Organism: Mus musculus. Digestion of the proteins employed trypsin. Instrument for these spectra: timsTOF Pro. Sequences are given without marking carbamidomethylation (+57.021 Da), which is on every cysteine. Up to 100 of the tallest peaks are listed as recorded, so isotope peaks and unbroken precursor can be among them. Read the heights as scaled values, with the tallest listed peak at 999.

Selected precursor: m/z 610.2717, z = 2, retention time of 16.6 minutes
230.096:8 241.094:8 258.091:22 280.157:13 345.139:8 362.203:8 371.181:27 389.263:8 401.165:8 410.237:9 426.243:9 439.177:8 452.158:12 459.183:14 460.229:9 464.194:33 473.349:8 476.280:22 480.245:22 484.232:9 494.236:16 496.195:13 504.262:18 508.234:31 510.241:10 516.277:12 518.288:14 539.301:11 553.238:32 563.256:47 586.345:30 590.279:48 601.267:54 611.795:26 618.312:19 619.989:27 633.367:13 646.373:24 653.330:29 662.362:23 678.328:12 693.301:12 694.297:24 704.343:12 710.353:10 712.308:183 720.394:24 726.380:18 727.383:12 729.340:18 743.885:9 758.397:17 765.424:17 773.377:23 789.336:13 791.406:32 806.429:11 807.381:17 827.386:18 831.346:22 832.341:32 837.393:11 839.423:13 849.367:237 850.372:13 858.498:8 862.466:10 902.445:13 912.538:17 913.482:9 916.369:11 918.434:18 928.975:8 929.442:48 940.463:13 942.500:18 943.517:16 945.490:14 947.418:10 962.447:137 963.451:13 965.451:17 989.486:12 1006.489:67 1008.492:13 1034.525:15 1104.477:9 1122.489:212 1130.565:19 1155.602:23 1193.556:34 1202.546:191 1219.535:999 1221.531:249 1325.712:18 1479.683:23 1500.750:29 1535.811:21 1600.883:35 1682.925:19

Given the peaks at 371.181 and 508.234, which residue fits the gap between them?
The spacing comes out at 137.053. That corresponds to histidine (H), residue mass 137.059.

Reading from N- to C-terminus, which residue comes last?
Arginine (R)

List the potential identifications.
PCLHTFCER
Estimated confidence: very high, 99%

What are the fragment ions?
230.10 a2, 258.09 b2, 371.18 b3, 464.19 y3, 508.23 b4, 553.24 y8-NH3²⁺, 601.27 precursor-H2O²⁺, 694.30 y5-H2O, 712.31 y5, 831.35 y6-H2O, 832.34 y6-NH3, 849.37 y6, 850.37 y6 isotope, 916.37 b7, 962.45 y7, 963.45 y7 isotope, 1104.48 y8-H2O, 1122.49 y8, 1219.54 precursor